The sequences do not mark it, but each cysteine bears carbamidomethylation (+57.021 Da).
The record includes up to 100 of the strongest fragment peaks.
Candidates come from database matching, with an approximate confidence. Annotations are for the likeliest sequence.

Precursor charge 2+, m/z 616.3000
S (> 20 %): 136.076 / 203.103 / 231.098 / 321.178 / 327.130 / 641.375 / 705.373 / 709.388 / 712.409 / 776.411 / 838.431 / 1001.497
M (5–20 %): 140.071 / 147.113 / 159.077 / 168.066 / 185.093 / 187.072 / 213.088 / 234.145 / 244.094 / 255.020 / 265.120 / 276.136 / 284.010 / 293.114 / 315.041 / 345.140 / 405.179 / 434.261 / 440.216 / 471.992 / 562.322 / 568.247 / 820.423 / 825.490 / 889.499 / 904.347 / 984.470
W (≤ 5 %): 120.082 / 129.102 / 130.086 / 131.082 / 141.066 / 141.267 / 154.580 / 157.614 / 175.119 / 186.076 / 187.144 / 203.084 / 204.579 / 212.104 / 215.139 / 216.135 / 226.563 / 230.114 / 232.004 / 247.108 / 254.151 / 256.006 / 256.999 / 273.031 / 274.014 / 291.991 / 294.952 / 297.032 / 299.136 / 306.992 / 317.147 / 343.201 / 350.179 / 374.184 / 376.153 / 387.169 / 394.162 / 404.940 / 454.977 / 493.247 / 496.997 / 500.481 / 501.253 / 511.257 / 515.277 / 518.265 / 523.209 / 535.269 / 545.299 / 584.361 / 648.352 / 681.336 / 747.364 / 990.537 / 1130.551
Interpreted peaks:
  147.113 y1 +K
  234.145 y2 +S
  321.178 y3 +S
  434.261 y4 +I
  562.322 y5 +Q
  709.388 y6 +F
  838.431 y7 +E
  1001.497 y8 +Y
  501.253 y8^2
  1130.551 y9 +E
  231.098 b2 +TE
  394.162 b3 +Y
  523.209 b4 +E
  129.102 y1-H2O
  130.086 y1-NH3
  216.135 y2-H2O
  545.299 y5-NH3
  820.423 y7-H2O
  984.470 y8-NH3
  213.088 b2-H2O
  376.153 b3-H2O
  203.103 a2
  265.120 internal EY-CO
  276.136 internal FQ
  293.114 internal EY
  387.169 internal EFQ-H2O
  405.179 internal EFQ
  518.265 internal EFQI
  120.082 F immonium
  136.076 Y immonium
Shortlist:
  TEYEFQISSK - 90%
PTMs: none
Bonds covered: 9 of 9
From protein: Interleukin-12 receptor subunit beta-2 (IL12RB2, Q99665)
Organism: Homo sapiens
Observed mass: 1230.585 Da
Residues whose order the peaks leave open: none

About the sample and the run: The sample under study is from Homo sapiens. Method used for fragmentation: HCD.